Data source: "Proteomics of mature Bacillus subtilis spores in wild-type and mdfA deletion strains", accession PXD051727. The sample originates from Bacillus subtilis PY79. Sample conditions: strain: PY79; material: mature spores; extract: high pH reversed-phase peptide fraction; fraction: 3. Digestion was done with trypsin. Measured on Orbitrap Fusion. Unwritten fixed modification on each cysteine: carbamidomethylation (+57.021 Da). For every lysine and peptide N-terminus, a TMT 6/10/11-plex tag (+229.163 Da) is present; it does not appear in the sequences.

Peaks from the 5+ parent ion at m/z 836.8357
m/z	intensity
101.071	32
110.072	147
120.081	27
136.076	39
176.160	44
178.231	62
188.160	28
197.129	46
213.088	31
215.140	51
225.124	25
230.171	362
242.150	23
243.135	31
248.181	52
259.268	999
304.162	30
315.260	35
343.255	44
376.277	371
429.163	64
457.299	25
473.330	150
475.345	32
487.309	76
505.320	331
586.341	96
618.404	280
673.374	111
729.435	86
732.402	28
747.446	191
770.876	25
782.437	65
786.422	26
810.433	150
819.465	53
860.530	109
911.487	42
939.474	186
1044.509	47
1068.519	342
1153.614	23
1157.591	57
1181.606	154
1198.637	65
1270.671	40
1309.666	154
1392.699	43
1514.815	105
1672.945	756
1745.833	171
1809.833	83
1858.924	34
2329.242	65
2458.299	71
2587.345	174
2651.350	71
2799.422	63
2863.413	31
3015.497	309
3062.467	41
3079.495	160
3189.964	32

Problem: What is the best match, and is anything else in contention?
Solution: LNESHEELQM[+15.9949]THDLLKEEPDTDLQLELEK (99%)

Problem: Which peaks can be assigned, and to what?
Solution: 376.277 = y1, 505.320 = y2, 618.404 = y3, 747.446 = y4, 860.530 = y5, 343.255 = b1, 457.299 = b2, 586.341 = b3, 673.374 = b4, 810.433 = b5, 939.474 = b6, 1068.519 = b7, 1181.606 = b8, 1309.666 = b9, 1809.833 = b13, 2651.350 = b18, 2863.413 = b20, 3079.495 = b22, 487.309 = y2-H2O, 729.435 = y4-H2O, 1392.699 = b10-CH4SO, 1745.833 = b13-CH4SO, 1858.924 = b14-CH4SO, 2458.299 = b17-CH4SO, 2587.345 = b18-CH4SO, 2799.422 = b20-CH4SO, 3015.497 = b22-CH4SO, 3062.467 = b22-NH3, 315.260 = a1, 782.437 = a5, 911.487 = a6, 1153.614 = a8, 213.088 = int PD, 215.140 = int EL-CO, 225.124 = int EL-H2O, 242.150 = int LQ, 243.135 = int EL, 429.163 = int PDTD, 101.071 = imm. Q, 110.072 = imm. H, 230.171 = intact tag

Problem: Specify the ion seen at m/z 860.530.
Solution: m/z 860.530 corresponds to y5, i.e. the last 5 residues (LELEK), charge 1+.